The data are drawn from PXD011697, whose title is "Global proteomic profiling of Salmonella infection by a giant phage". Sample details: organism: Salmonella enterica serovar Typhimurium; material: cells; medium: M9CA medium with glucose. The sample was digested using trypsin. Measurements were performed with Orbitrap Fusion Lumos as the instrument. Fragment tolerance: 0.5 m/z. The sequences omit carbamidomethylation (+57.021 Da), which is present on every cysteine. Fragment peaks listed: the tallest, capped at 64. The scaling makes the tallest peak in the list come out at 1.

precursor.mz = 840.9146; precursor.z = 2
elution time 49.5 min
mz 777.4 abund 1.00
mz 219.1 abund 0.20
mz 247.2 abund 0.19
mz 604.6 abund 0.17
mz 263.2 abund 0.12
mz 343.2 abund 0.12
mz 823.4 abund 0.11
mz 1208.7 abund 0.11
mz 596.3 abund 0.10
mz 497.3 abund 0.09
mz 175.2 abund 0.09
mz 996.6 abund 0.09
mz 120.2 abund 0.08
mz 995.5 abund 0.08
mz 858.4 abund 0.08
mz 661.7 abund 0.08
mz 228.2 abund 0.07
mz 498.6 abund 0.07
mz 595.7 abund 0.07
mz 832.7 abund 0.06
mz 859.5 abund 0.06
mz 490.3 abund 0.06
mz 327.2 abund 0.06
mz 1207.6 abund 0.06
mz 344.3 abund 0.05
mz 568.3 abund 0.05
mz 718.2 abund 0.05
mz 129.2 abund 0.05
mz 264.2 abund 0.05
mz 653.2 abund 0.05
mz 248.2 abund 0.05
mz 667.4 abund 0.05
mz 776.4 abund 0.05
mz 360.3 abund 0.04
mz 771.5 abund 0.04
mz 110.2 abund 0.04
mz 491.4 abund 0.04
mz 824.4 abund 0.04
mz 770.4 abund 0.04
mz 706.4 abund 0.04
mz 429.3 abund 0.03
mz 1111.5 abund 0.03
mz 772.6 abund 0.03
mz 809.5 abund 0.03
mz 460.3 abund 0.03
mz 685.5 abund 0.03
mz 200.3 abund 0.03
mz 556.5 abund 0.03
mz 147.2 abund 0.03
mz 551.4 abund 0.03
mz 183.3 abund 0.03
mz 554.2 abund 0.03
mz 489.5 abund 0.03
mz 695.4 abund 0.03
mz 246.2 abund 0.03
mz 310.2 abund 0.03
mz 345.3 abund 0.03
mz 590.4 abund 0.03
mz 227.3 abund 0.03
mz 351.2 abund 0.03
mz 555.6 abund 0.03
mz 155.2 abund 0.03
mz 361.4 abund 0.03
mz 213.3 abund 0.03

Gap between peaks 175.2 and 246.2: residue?
The separation is 71.0, consistent with alanine (A) at residue mass 71.0.

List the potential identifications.
1) FVLNPDHSSGHFPAR [very strong, 99%]

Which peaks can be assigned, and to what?
imm(H) (110.2), y1 (175.2), a2 (219.1), y2-H2O (228.2), y2 (246.2), b2 (247.2), y3 (343.2), b3 (360.3), y4 (490.3), b11²⁺ (596.3), y11²⁺ (604.6), y6-NH3 (667.4), y7 (771.5), b7 (823.4), b7+i (824.4), y8 (858.4), y9 (995.5), y11 (1207.6)

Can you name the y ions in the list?
y1, y2, y3, y4, y7, y8, y9 and y11.

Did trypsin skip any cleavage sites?
None present.